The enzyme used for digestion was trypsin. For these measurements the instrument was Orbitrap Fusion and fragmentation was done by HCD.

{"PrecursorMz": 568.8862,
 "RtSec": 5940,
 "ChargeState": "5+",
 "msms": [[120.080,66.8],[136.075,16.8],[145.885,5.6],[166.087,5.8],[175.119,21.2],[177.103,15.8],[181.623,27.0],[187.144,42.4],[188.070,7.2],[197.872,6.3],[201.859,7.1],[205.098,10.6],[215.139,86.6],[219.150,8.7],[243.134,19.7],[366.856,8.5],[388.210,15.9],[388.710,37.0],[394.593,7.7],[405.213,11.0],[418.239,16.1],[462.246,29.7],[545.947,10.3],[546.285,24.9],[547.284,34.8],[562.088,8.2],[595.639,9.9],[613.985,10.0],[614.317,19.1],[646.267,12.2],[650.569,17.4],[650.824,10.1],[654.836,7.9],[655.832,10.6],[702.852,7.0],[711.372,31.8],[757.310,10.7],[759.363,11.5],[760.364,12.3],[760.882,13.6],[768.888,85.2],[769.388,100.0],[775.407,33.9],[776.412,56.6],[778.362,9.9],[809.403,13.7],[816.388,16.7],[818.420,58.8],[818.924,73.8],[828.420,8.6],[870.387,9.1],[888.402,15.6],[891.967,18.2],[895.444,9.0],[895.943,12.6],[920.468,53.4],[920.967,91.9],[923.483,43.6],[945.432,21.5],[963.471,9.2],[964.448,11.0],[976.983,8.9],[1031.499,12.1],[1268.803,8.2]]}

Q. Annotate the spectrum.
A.
120.080: imm. F
136.075: imm. Y
175.119: y1
215.139: a2
243.134: b2
405.213: y6^2+
418.239: y3
545.947: y13^3+
547.284: y4
613.985: y15^3+
614.317: y15^3+ M+1
654.836: y10^2+
702.852: y11-17^2+
711.372: y11^2+
760.364: y12-17^2+
768.888: y12^2+
769.388: y12^2+ M+1
809.403: y6
818.420: y13^2+
818.924: y13^2+ M+1
870.387: b8-18
888.402: b8
891.967: y14^2+
920.468: y15^2+
920.967: y15^2+ M+1

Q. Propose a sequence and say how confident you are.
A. {"LEGDRESTLGFVDLLRDDYVEKDR": "confident"}

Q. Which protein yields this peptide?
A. Ribulose bisphosphate carboxylase large chain (rbcL, O03042), residues 335 to 358.